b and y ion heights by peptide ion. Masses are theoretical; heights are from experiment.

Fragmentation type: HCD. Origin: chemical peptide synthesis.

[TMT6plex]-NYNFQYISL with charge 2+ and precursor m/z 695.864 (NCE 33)
132.102 5 y1
219.134 26 y2
332.218 3 y3
344.213 5 b1
507.276 10 b2
621.319 51 b3
768.388 28 b4
896.446 100 b5
1059.510 59 b6
1172.594 8 b7

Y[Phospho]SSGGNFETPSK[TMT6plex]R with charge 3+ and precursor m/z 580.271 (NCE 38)
175.119 24 y1
331.069 10 b2
358.734 17 y4(2+)
409.258 32 y5(2+)
418.101 6 b3
473.780 21 y6(2+)
547.314 33 y7(2+)
604.335 22 y8(2+)
632.846 33 y9(2+)
661.357 78 y10(2+)
704.873 100 y11(2+)
716.462 8 y4
748.389 33 y12(2+)

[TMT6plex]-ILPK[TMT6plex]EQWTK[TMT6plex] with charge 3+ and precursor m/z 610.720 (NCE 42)
343.254 100 b1
376.276 59 y1
455.828 6 b4(2+)
456.338 63 b2
477.323 34 y2
520.349 13 b5(2+)
584.379 21 b6(2+)
639.385 5 y6(2+)
663.403 31 y3
677.418 3 b7(2+)
687.911 54 y7(2+)
727.942 4 b8(2+)
744.453 23 y8(2+)
791.461 15 y4
920.504 10 y5
1374.815 3 y7

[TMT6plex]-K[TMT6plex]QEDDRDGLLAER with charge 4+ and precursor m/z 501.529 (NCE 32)
175.119 26 y1
294.218 4 b1(2+)
358.247 2 b2(2+)
375.199 11 y3
410.900 6 b6(3+)
422.768 6 b3(2+)
449.242 9 b7(3+)
465.262 22 y8(2+)
468.249 2 b8(3+)
480.282 100 b4(2+)
488.283 13 y4
505.944 4 b9(3+)
522.775 85 y9(2+)
537.795 15 b5(2+)
543.638 6 b10(3+)
567.318 9 b11(3+)
580.289 2 y10(2+)
610.332 15 b12(3+)
658.388 11 y6
708.839 2 y12(2+)
773.415 6 y7